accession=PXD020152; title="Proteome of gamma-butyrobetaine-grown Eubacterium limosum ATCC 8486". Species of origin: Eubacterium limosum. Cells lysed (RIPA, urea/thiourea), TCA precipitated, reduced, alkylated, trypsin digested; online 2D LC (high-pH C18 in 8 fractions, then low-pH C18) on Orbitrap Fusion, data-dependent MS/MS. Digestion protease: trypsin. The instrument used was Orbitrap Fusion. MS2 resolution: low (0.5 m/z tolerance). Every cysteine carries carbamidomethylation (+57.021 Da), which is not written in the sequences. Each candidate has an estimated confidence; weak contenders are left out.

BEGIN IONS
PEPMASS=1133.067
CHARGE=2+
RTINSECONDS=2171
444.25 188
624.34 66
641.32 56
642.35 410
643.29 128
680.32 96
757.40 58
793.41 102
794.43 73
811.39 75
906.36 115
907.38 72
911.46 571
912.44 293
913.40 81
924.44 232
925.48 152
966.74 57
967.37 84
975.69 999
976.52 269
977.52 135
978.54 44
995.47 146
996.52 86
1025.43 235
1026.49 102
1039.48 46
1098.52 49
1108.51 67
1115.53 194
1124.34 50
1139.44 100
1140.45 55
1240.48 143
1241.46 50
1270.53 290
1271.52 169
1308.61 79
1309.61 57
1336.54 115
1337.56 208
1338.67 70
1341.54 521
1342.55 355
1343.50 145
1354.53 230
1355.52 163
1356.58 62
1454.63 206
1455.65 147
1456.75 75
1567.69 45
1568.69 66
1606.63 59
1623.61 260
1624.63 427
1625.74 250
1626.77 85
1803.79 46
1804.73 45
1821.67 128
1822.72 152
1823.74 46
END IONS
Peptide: EWPEVGLIAMNNPGDPTPSLK
Probability correct: 0.99
Next best: none found
Modifications: none; Calculated mass: 2264.1147 Da; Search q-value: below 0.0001; Protein match: Propanediol dehydratase (pduC, A0AAC9QSZ4); Observed mass: 2264.119 Da
Interpreted peaks: 444.25 is y4, 642.35 is y6, 757.40 is y7, 911.46 is y9, 1025.43 is y10, 1139.44 is y11, 1270.53 is y12, 1341.54 is y13, 1454.63 is y14, 1567.69 is y15, 1624.63 is y16, 975.69 is y19++, 641.32 is b5, 811.39 is b7, 924.44 is b8, 995.47 is b9, 1240.48 is b11, 1354.53 is b12, 1623.61 is b15, 1821.67 is b17, 624.34 is y6-H2O, 680.32 is b6-H2O, 793.41 is b7-H2O, 906.36 is b8-H2O, 1108.51 is b10-H2O, 1336.54 is b12-H2O, 1337.56 is b12-NH3, 1606.63 is b15-NH3, 1803.79 is b17-H2O, 967.37 is a9, 1098.52 is a10, 643.29 is y6 M+1, 912.44 is y9 M+1, 925.48 is b8 M+1, 996.52 is b9 M+1, 1026.49 is y10 M+1, 1140.45 is y11 M+1, 1241.46 is b11 M+1, 1271.52 is y12 M+1, 1338.67 is b12-NH3 M+1, 1342.55 is y13 M+1, 1355.52 is b12 M+1, 1455.65 is y14 M+1, 1625.74 is y16 M+1, 1822.72 is b17 M+1